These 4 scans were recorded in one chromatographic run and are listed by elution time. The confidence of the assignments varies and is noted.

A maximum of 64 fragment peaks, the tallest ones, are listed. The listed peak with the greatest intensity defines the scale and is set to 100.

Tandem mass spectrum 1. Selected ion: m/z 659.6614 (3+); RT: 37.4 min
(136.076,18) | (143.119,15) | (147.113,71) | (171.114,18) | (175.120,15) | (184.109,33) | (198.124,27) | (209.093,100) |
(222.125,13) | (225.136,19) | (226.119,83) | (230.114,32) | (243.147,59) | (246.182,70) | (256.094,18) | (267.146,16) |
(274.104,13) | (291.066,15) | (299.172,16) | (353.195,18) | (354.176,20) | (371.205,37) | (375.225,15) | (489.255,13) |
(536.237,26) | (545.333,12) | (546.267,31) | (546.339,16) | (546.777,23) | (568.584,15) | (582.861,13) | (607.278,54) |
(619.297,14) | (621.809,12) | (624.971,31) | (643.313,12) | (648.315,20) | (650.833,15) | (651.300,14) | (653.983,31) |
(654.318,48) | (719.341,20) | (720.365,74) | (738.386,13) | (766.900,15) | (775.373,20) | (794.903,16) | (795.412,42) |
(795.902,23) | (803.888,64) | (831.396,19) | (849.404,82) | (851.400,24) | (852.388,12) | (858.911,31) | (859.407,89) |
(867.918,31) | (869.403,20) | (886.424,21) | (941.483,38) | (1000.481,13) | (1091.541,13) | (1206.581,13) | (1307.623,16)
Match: no peptide assigned
Precursor neutral mass: 1975.962 Da

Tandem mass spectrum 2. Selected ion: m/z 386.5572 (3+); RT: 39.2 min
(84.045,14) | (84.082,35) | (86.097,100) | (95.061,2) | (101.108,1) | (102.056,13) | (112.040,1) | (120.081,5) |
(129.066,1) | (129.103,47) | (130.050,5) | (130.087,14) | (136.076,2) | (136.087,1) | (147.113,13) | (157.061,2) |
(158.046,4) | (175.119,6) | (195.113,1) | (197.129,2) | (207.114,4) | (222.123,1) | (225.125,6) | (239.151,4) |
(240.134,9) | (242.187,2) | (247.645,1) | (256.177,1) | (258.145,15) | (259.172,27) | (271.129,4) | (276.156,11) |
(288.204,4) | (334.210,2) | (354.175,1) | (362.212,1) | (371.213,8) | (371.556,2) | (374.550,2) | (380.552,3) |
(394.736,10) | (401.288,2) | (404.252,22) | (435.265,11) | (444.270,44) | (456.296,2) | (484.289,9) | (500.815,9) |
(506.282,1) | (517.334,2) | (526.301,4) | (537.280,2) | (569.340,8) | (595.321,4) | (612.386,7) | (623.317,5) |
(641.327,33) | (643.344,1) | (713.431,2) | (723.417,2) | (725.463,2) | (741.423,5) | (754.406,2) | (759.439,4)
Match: (+27.99)-EIVRDIKEK
Match probability: 0.90
Intensity explained: 81% | Bonds covered: 8 of 8 | Precursor neutral mass: 1156.650 Da
Peaks accounted for:
(84.045,14) Imm-E-H2O | (84.082,35) Imm-K-NH3 | (86.097,100) Imm-L/I | (95.061,2) unassigned | (101.108,1) Imm-K | (102.056,13) Imm-E | (112.040,1) unassigned | (120.081,5) unassigned |
(129.066,1) unassigned | (129.103,47) y1-H2O | (130.050,5) a1 | (130.087,14) y1-NH3 | (136.076,2) unassigned | (136.087,1) unassigned | (147.113,13) y1 | (157.061,2) unassigned |
(158.046,4) b1 | (175.119,6) unassigned | (195.113,1) unassigned | (197.129,2) unassigned | (207.114,4) unassigned | (222.123,1) unassigned | (225.125,6) unassigned | (239.151,4) unassigned |
(240.134,9) unassigned | (242.187,2) internal-IK | (247.645,1) unassigned | (256.177,1) internal-VR | (258.145,15) y2-H2O | (259.172,27) y4++ | (271.129,4) b2 | (276.156,11) y2 |
(288.204,4) unassigned | (334.210,2) y8+++ | (354.175,1) unassigned | (362.212,1) unassigned | (371.213,8) unassigned | (371.556,2) unassigned | (374.550,2) unassigned | (380.552,3) p-H2O+++ |
(394.736,10) y6++ | (401.288,2) unassigned | (404.252,22) y3 | (435.265,11) y7-H2O++ | (444.270,44) y7++ | (456.296,2) unassigned | (484.289,9) internal-IVRD | (500.815,9) y8++ |
(506.282,1) b8++ | (517.334,2) y4 | (526.301,4) b4 | (537.280,2) unassigned | (569.340,8) unassigned | (595.321,4) unassigned | (612.386,7) unassigned | (623.317,5) b5-H2O |
(641.327,33) b5 | (643.344,1) unassigned | (713.431,2) unassigned | (723.417,2) unassigned | (725.463,2) unassigned | (741.423,5) unassigned | (754.406,2) b6 | (759.439,4) unassigned

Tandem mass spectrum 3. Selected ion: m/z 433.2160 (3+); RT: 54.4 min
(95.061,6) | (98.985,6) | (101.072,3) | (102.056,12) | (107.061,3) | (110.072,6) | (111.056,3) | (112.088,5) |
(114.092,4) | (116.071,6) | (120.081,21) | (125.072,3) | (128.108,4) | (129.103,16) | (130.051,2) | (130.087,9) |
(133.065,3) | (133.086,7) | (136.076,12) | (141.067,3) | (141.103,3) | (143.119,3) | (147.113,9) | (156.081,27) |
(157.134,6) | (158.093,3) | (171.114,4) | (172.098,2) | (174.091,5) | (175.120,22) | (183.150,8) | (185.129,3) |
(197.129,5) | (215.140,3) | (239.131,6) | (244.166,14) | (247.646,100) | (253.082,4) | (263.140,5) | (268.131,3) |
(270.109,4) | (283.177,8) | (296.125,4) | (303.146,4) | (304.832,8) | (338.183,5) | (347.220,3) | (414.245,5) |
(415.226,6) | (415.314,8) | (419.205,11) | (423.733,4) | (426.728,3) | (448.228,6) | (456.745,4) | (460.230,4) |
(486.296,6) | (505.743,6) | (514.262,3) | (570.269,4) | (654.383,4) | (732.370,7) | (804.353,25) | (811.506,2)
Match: (+27.99)-LEDFRDYRR
Match probability: 0.85
Intensity explained: 49% | Bonds covered: 4 of 8 | Precursor neutral mass: 1296.626 Da
Peaks accounted for:
(95.061,6) unassigned | (98.985,6) unassigned | (101.072,3) unassigned | (102.056,12) Imm-E | (107.061,3) unassigned | (110.072,6) unassigned | (111.056,3) unassigned | (112.088,5) Imm-R-NH3 |
(114.092,4) a1 | (116.071,6) unassigned | (120.081,21) Imm-F | (125.072,3) unassigned | (128.108,4) unassigned | (129.103,16) unassigned | (130.051,2) unassigned | (130.087,9) unassigned |
(133.065,3) unassigned | (133.086,7) unassigned | (136.076,12) Imm-Y | (141.067,3) unassigned | (141.103,3) unassigned | (143.119,3) unassigned | (147.113,9) unassigned | (156.081,27) unassigned |
(157.134,6) unassigned | (158.093,3) y1-NH3 | (171.114,4) unassigned | (172.098,2) unassigned | (174.091,5) unassigned | (175.120,22) y1 | (183.150,8) unassigned | (185.129,3) unassigned |
(197.129,5) unassigned | (215.140,3) unassigned | (239.131,6) y3-NH3++ | (244.166,14) unassigned | (247.646,100) y3++ | (253.082,4) unassigned | (263.140,5) unassigned | (268.131,3) unassigned |
(270.109,4) unassigned | (283.177,8) unassigned | (296.125,4) unassigned | (303.146,4) unassigned | (304.832,8) y6+++ | (338.183,5) unassigned | (347.220,3) unassigned | (414.245,5) unassigned |
(415.226,6) unassigned | (415.314,8) unassigned | (419.205,11) internal-DFR | (423.733,4) unassigned | (426.728,3) unassigned | (448.228,6) y6-NH3++ | (456.745,4) y6++ | (460.230,4) unassigned |
(486.296,6) unassigned | (505.743,6) y7-NH3++ | (514.262,3) y7++ | (570.269,4) y8-NH3++ | (654.383,4) unassigned | (732.370,7) unassigned | (804.353,25) b6 | (811.506,2) unassigned

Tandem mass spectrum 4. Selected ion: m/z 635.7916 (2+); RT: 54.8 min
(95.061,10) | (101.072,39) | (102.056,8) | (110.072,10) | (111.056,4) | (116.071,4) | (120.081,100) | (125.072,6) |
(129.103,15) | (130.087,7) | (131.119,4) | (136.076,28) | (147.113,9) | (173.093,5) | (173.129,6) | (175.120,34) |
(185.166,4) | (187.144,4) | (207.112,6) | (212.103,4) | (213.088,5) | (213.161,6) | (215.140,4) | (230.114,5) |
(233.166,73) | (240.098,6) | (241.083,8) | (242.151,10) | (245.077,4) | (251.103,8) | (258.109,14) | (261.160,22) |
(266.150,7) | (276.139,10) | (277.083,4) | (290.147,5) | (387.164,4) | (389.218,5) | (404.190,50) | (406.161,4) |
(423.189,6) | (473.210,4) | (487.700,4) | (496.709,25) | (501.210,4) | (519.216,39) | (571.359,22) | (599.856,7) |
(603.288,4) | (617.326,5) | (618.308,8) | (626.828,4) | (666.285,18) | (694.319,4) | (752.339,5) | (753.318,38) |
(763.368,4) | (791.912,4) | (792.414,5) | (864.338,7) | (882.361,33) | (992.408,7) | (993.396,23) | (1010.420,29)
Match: FLQESFN(+0.98)NDR
Match probability: 0.99
Intensity explained: 68% | Bonds covered: 8 of 9 | Precursor neutral mass: 1269.569 Da
Peaks accounted for:
(95.061,10) unassigned | (101.072,39) Imm-Q | (102.056,8) Imm-E | (110.072,10) unassigned | (111.056,4) unassigned | (116.071,4) unassigned | (120.081,100) Imm-F | (125.072,6) unassigned |
(129.103,15) unassigned | (130.087,7) unassigned | (131.119,4) unassigned | (136.076,28) unassigned | (147.113,9) unassigned | (173.093,5) unassigned | (173.129,6) unassigned | (175.120,34) y1 |
(185.166,4) unassigned | (187.144,4) unassigned | (207.112,6) unassigned | (212.103,4) unassigned | (213.088,5) unassigned | (213.161,6) unassigned | (215.140,4) unassigned | (230.114,5) internal-QE-CO |
(233.166,73) a2 | (240.098,6) internal-QE-H2O | (241.083,8) unassigned | (242.151,10) internal-LQ | (245.077,4) unassigned | (251.103,8) unassigned | (258.109,14) internal-QE | (261.160,22) b2 |
(266.150,7) unassigned | (276.139,10) unassigned | (277.083,4) unassigned | (290.147,5) y2 | (387.164,4) y3-NH3 | (389.218,5) b3 | (404.190,50) y3 | (406.161,4) unassigned |
(423.189,6) unassigned | (473.210,4) unassigned | (487.700,4) unassigned | (496.709,25) y8-H2O++ | (501.210,4) y4-H2O | (519.216,39) y4 | (571.359,22) unassigned | (599.856,7) unassigned |
(603.288,4) unassigned | (617.326,5) unassigned | (618.308,8) unassigned | (626.828,4) unassigned | (666.285,18) y5 | (694.319,4) unassigned | (752.339,5) unassigned | (753.318,38) y6 |
(763.368,4) unassigned | (791.912,4) unassigned | (792.414,5) unassigned | (864.338,7) unassigned | (882.361,33) y7 | (992.408,7) y8-H2O | (993.396,23) y8-NH3 | (1010.420,29) y8

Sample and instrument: The study's record names Homo sapiens and Mus musculus. The study maps the composition of the excitatory synapse by proteomics of postsynaptic density (PSD) preparations from human iPSC-derived induced neurons and third-trimester fetal human cortex. It also maps the interactors of the neurodevelopmental disorder proteins CUL3 and DDX3X by immunoprecipitation from adult mouse cortex, with IgG as control. Peptides were produced with trypsin as the protease. The fragmentation method was HCD, and the measurements were made on Q Exactive.